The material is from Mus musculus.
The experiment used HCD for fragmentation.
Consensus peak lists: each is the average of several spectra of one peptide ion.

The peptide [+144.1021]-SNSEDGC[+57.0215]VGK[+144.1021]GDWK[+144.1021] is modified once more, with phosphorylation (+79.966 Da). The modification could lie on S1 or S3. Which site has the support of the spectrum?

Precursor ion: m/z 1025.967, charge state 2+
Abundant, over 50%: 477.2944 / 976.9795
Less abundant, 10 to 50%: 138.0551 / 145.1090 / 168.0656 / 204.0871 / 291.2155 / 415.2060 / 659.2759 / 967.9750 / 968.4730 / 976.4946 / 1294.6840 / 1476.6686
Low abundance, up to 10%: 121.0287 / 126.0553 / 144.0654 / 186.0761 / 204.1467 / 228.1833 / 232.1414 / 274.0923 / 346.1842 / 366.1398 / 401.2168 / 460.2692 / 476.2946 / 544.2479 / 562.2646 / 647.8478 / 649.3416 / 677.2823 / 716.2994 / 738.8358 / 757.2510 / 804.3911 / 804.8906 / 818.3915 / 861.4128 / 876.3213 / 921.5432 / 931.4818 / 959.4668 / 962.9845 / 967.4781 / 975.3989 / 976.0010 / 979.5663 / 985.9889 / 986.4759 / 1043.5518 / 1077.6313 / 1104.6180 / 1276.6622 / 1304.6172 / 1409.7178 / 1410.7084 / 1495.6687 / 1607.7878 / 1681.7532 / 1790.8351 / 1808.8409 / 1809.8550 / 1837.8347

There is a fit between b1 at 232.1414 and b2 at 346.1842 and S3, and none between b1 at 232.1414 and b2 at 346.1842 and S1. The site is S3: [+144.1021]-SNS[+79.9663]EDGC[+57.0215]VGK[+144.1021]GDWK[+144.1021].

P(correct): 99%
Labelled peaks: 291.2155 [y1 +K[+144.1021]], 477.2944 [y2 +W], 649.3416 [y4 +GD], 921.5432 [y5 +K[+144.1021]], 1077.6313 [y7 +VG], 1294.6840 [y9 +GC[+57.0215]], 647.8478 [y9^2], 1409.7178 [y10 +D], 232.1414 [b1 +[+144.1021]-S], 346.1842 [b2 +N], 757.2510 [b5 +S[+79.9663]ED], 460.2692 [y2-NH3], 1276.6622 [y9-H2O], 1607.7878 [y12-H3PO4], 804.3911 [y12-H3PO4^2], 861.4128 [y13-H3PO4^2], 415.2060 [b3-H3PO4], 544.2479 [b4-H3PO4], 659.2759 [b5-H3PO4], 716.2994 [b6-H3PO4], 876.3213 [b7-H3PO4], 975.3989 [b8-H3PO4], 1304.6172 [b10-H3PO4], 1476.6686 [b12-H3PO4], 738.8358 [b12-H3PO4^2], 204.1467 [a1], 976.9795 [precursor-H3PO4^2], 145.1090 [intact tag], 804.8906 [y12-H3PO4^2 isotope], 1410.7084 [y10 isotope]